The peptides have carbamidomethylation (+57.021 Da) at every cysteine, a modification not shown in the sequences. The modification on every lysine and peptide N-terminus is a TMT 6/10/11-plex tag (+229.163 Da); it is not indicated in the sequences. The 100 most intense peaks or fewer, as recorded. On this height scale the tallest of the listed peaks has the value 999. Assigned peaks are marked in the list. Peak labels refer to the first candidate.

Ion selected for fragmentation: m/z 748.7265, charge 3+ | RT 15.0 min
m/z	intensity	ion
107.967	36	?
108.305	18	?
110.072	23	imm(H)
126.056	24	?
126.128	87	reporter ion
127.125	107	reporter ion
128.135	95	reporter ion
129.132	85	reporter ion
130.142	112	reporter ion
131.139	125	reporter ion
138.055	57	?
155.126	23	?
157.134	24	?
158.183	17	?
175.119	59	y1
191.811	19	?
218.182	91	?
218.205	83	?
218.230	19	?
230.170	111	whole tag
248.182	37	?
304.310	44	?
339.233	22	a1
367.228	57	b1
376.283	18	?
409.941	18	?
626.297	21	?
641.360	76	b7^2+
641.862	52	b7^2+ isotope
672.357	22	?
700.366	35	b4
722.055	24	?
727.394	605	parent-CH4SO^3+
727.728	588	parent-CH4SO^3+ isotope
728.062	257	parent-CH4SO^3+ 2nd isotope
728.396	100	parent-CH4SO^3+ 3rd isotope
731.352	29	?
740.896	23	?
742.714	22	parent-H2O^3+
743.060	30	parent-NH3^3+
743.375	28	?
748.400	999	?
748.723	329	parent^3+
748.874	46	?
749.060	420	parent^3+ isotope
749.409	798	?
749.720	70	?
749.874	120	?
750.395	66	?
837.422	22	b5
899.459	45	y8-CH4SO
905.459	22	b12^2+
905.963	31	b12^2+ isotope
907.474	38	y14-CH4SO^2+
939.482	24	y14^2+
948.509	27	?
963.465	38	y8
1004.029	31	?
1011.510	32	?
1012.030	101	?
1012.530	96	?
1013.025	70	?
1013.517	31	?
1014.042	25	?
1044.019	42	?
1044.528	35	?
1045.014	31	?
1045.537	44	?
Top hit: HFGEHSKPSSQEIM(ox)R
P(correct): 0.90
Mods: oxidation on M14; Formula: C91[13C]8H156N26[15N]2O29S; Monoisotopic mass: 2243.1523 Da; Mass error: +2.4 ppm; Matched intensity: 52%; Backbone bonds with an ion: 6 of 14; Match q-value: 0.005; Observed mass: 2243.158 Da; Residues the ladder does not order: F2-E4, S6-K7, P8-E12, I13-M14

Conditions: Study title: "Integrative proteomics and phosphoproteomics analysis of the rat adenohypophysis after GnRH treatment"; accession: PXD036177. Derived from Rattus norvegicus. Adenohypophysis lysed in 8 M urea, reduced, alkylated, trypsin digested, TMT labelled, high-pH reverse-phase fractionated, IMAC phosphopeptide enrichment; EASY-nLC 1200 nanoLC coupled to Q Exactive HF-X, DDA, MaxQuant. The sample: material: adenohypophysis; multiplexed conditions: negative control and GnRH (gonadorelin) treated. Proteolytic enzyme: trypsin. Acquired with HCD fragmentation.